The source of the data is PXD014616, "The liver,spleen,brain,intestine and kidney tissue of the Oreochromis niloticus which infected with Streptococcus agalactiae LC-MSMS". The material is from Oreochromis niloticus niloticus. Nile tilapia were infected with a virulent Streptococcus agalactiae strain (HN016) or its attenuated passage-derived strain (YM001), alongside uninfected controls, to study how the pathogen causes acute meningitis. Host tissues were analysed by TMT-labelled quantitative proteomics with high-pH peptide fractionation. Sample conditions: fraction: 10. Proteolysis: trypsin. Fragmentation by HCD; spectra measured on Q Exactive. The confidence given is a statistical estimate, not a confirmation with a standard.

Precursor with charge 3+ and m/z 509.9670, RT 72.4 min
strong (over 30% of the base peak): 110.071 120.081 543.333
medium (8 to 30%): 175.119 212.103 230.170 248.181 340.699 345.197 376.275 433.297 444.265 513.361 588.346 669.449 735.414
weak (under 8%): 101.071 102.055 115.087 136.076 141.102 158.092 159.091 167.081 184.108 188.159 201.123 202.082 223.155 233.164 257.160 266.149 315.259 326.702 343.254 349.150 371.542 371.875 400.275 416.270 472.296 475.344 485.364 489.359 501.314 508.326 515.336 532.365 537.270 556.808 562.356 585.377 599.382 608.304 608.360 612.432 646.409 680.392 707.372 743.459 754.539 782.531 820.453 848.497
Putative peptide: [+229.1629]-DVVHLFSNIVR, probability 99%
Elemental formula: C67[13C]4H115N18[15N]O18
Bond coverage: 8 of 10
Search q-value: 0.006
Source protein: Calcium binding protein 39, like 1 (cab39l1, A0A669EE94)
Residues: 98-108
Neutral mass: 1526.879 Da
Residues whose order the peaks leave open: N8-V10
Fragment matches:
- 110.071: Imm-H
- 120.081: Imm-F
- 158.092: y1-NH3
- 175.119: y1
- 202.082: SN internal
- 230.170: intact tag
- 257.160: y2-NH3
- 340.699: b4++
- 345.197: b1
- 349.150: FSN internal
- 416.270: a2
- 444.265: b2
- 501.314: y4
- 515.336: a3
- 543.333: b3
- 588.346: y5
- 680.392: b4
- 735.414: y6
- 848.497: y7
Probably co-isolated: [+229.1629]-IGIVGLPNVGK[+229.1629]/3 at m/z 509.00, with y1 376.275, b2 400.275, y2 433.297, b3 513.361, y3 532.365, b4 612.432, y4 646.409, b5 669.449, y5 743.459, b6 782.531